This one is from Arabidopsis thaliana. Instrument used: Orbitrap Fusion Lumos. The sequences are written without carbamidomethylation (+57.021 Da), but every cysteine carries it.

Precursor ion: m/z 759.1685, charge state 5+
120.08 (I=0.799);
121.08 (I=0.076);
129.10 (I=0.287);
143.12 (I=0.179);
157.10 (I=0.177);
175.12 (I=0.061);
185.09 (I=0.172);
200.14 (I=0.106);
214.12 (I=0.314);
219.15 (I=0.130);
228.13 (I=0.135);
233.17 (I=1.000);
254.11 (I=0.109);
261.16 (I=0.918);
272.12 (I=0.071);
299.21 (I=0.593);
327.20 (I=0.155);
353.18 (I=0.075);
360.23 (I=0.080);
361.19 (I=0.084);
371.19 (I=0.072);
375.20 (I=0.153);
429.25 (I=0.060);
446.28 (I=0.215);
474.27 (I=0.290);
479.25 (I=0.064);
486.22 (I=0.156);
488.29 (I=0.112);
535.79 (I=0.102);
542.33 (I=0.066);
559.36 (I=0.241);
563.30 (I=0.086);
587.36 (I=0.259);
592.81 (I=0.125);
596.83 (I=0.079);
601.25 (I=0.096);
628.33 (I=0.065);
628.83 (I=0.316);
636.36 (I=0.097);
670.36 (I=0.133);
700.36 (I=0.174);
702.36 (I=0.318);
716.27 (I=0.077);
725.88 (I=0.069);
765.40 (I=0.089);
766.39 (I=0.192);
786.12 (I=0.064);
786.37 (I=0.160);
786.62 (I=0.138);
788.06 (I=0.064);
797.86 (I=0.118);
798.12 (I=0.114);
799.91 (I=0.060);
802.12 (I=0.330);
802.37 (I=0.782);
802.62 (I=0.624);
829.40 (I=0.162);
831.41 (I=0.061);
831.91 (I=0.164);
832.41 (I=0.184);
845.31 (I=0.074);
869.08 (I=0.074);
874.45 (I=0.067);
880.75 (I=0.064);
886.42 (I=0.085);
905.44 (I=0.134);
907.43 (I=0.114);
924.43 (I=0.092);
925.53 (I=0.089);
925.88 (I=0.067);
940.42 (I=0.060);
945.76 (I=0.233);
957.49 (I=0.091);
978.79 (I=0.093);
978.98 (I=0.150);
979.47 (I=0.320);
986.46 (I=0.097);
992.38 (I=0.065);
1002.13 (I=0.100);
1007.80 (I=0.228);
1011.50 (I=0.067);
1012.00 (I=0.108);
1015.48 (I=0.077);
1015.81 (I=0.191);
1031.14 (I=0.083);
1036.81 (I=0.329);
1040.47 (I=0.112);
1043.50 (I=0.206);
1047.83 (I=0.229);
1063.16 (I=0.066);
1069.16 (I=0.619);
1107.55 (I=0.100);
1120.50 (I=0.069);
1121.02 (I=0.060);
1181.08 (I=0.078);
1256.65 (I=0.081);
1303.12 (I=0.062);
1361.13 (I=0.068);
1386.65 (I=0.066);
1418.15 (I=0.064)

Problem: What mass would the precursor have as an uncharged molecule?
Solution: 3790.806 Da, which is the difference m/z − 1.00728 multiplied by 5.

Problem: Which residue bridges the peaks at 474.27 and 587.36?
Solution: For a gap of 113.09, the match is leucine or isoleucine (L/I), with residue mass 113.08.

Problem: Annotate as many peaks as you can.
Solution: y1 +R 175.12; y4 +QIM(ox) 563.30; y5 +H 700.36; y6 +E 829.40; y7 +K 957.49; y7(2+) 479.25; y8(2+) +L 535.79; y10 +GE 1256.65; y10(2+) 628.83; y11(2+) +F 702.36; y12(2+) +Q 766.39; y13(2+) +M 831.91; y14(2+) +F 905.44; y15(2+) +F 978.98; y16(2+) +E 1043.50; y17(2+) +K 1107.55; y18(2+) +F 1181.08; y20(2+) +DE 1303.12; y20(3+) 869.08; y21(3+) +D 907.43; y22(3+) +D 945.76; y23(3+) +V 978.79; y24(3+) +S 1007.80; y25(3+) +S 1036.81; y26(3+) +P 1069.16; b2 +IF 261.16; b3 +V 360.23; b5 +GG 474.27; b6 +I 587.36; y5-64 636.36; y6-64 765.40; y10-64(2+) 596.83; y11-64(2+) 670.36; y13-64(2+) 799.91; y16-64(2+) 1011.50; a2 233.17; a5 446.28; a6 559.36; internal VG-28 129.10; internal VG 157.10; internal PS 185.09; internal VGG 214.12; internal GGI 228.13; internal PSS-18 254.11; internal PSS 272.12; internal VGGI 327.20; internal FVGG 361.19; internal PSSV 371.19; internal PSSVD 486.22; internal PSSVDD 601.25; imm(F) 120.08; y13(2+) isotope 832.41; y15(2+) isotope 979.47; y16-64(2+) isotope 1012.00

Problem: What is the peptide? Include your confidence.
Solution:
1. IFVGGIPSSVDDDEFKEFFMQFGELKEHQIM(ox)R	very strong

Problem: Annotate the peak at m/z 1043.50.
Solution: The peak at m/z 1043.50 belongs to y16(2+), i.e. the last 16 residues (EFFMQFGELKEHQIMR), charge 2+.

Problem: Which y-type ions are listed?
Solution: y1, y4, y5, y6, y7, y8, y10, y11, y12, y13, y14, y15, y16, y17, y18, y20, y21, y22, y23, y24, y25 and y26.